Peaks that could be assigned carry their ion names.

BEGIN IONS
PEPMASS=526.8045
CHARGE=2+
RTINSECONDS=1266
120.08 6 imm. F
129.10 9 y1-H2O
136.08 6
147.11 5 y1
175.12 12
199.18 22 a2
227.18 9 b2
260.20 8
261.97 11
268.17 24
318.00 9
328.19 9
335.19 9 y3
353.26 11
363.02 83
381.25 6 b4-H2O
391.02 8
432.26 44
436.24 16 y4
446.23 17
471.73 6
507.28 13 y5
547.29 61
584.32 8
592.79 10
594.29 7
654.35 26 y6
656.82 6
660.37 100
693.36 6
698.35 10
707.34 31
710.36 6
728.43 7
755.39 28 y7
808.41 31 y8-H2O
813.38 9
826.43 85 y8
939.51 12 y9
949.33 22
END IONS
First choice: LLATFATSTK (0.99)
Modifications: none
Chemical formula: C48H81N11O15
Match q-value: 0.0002
Neutral mass: 1051.594 Da

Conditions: The sample analysed here came from Polytomella sp. SAG 198.80. The sample: strain: SAG 198.80; material: cells; medium: HAP medium with acetate (1 gC/L); time: exponential growth phase. Protein cleavage by trypsin. The mass spectrometer used for acquisition was Q Exactive HF.